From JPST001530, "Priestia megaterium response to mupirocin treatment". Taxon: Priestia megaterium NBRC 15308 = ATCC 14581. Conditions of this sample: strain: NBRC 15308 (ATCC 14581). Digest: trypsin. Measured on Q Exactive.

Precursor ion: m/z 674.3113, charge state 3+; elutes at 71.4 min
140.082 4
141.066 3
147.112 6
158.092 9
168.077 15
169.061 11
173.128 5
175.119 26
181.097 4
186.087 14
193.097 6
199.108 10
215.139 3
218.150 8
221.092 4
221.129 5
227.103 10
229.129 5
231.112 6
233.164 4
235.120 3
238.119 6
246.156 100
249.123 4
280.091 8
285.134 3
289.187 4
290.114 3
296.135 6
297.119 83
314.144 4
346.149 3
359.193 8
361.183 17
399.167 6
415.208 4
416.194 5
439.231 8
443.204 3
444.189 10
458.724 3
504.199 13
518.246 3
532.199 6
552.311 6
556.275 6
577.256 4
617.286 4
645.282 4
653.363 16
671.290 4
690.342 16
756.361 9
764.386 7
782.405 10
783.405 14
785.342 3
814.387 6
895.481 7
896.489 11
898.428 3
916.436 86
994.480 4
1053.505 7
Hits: {"QGQFLGCSFHPELTDDAR": "confident"}
Formula: C87H129N25O29S
Precursor mass error: +0.6 ppm
Precursor neutral mass: 2019.912 Da
Order not fixed by the main ion series: Q1-G2, F4-F9, P11-E12, T14-D15
Matched peaks:
  175.119 y1
  246.156 y2
  361.183 y3
  181.097 y3^2
  577.256 y5
  690.342 y6
  916.436 y8
  458.724 y8^2
  1053.505 y9
  186.087 b2
  314.144 b3
  229.129 y2-NH3
  898.428 y8-H2O
  518.246 y9-H2O^2
  168.077 b2-H2O
  169.061 b2-NH3
  296.135 b3-H2O
  297.119 b3-NH3
  443.204 b4-H2O
  444.189 b4-NH3
  158.092 a2
  199.108 int(PE-CO)
  215.139 int(LT)
  227.103 int(PE)
  235.120 int(HP)
  285.134 int(FH)
  671.290 int(PELTDD)
Likely also present: ERAVNGEGPTLIETLTYR (3+, m/z 673.69): y3 439.231, y4 552.311, y5 653.363, b7 756.361, y6 782.405